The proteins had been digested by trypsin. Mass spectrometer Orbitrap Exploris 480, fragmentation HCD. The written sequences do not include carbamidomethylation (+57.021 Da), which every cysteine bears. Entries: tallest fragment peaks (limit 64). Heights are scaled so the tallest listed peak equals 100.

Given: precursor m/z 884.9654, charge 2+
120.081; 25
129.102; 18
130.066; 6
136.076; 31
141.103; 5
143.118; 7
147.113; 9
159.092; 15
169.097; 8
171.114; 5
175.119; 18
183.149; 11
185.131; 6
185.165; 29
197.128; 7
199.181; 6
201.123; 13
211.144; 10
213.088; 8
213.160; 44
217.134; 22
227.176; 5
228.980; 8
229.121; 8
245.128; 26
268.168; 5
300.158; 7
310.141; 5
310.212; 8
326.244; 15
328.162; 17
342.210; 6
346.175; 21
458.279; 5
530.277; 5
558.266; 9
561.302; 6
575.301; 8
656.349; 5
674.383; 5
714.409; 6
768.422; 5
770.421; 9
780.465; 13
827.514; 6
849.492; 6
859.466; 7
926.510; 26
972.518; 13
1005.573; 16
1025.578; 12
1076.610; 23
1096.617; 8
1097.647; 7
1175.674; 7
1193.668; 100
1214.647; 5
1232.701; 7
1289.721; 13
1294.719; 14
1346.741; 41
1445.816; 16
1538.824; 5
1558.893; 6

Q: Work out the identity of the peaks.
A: Imm-F (120.081); y1 (175.119); b2-H2O (213.088); PAV internal (268.168); a3 (300.158); b3-H2O (310.141); TPF internal (346.175); y6 (770.421); y8 (926.510); y9 (1025.578); y10 (1096.617); y11 (1193.668); y12 (1294.719)

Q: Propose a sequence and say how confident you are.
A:
* ETPFTPAVGVFFSTLR, very strong, 99%